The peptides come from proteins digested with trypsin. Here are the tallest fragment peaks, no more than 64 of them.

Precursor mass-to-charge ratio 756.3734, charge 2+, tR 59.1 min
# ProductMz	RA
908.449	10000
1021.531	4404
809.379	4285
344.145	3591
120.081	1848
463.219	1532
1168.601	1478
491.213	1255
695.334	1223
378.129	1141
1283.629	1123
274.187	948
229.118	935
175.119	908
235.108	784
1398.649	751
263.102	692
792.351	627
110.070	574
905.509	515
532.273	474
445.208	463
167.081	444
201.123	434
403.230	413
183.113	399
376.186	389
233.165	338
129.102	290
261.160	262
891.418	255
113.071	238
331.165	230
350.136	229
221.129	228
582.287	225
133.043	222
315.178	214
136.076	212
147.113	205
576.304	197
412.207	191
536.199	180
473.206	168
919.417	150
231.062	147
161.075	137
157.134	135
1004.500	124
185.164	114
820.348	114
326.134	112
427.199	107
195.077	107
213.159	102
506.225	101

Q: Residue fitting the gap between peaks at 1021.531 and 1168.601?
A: The gap comes to 147.070. The residue that fits is phenylalanine (F), residue mass 147.068.

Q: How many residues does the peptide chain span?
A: Peptide length = 12 residues.

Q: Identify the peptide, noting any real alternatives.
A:
#1 LDDFIVNYEEVR: firm

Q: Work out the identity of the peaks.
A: 175.119 -> y1; 274.187 -> y2; 403.230 -> y3; 532.273 -> y4; 695.334 -> y5; 809.379 -> y6; 908.449 -> y7; 1021.531 -> y8; 1168.601 -> y9; 1283.629 -> y10; 1398.649 -> y11; 229.118 -> b2; 344.145 -> b3; 491.213 -> b4; 792.351 -> y6-NH3; 891.418 -> y7-NH3; 1004.500 -> y8-NH3; 326.134 -> b3-H2O; 473.206 -> b4-H2O; 201.123 -> a2; 463.219 -> a4; 185.164 -> internal IV-CO; 213.159 -> internal IV; 231.062 -> internal DD; 233.165 -> internal FI-CO; 235.108 -> internal DF-CO; 261.160 -> internal FI; 263.102 -> internal DF; 376.186 -> internal DFI; 378.129 -> internal DDF; 506.225 -> internal VNYE; 536.199 -> internal NYEE; 120.081 -> F immonium; 136.076 -> Y immonium

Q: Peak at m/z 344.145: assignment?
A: It is b3 at m/z 344.145: the first 3 residues (LDD), charge 1+.

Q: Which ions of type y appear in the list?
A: y1, y2, y3, y4, y5, y6, y7, y8, y9, y10 and y11.